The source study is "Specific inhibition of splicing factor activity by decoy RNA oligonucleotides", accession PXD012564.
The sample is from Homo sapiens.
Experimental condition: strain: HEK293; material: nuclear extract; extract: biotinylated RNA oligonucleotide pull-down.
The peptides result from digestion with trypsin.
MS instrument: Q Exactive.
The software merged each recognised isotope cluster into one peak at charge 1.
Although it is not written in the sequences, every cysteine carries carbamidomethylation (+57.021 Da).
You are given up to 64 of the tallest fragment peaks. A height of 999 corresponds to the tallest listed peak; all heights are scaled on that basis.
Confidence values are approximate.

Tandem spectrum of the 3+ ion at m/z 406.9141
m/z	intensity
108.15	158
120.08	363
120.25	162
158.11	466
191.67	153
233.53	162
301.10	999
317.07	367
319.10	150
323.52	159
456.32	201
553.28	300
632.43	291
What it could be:
#1 KLTLPLFGAMK	0.60
Neutral mass: 1217.720 Da
Explained peaks: 120.08: imm F, 553.28: y_5, 456.32: b_4